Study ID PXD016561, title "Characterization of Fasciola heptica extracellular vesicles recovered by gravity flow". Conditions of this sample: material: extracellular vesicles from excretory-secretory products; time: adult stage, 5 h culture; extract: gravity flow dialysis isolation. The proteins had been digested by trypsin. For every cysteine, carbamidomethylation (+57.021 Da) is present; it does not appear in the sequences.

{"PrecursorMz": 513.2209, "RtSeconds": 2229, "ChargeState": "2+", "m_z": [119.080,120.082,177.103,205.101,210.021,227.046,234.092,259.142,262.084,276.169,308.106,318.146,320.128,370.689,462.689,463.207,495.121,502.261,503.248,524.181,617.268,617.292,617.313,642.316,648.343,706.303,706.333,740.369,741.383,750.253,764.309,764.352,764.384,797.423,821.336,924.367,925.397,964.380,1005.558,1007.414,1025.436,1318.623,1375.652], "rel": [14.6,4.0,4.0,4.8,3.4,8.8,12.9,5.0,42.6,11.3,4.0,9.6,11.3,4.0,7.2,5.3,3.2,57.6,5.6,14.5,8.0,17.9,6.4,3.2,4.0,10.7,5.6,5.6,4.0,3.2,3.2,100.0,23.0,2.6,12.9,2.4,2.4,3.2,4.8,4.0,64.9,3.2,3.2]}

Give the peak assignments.
- y2 +TR, 276.169
- y4 +PE, 502.261
- y5 +D, 617.292
- y6 +F, 764.352
- y7^2 +C, 462.689
- b2 +TC, 262.084
- b4 +FD, 524.181
- y2-NH3, 259.142
- a2, 234.092
- parent, 1025.436
- internal CF, 308.106
- F immonium, 120.082

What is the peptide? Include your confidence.
TCFDPETR (99%)

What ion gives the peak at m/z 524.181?
Ion b4 is the peak at m/z 524.181: the first 4 residues (TCFD), charge 1+.

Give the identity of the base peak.
The identity of the m/z 764.352 peak is y6: the last 6 residues (FDPETR), charge 1+.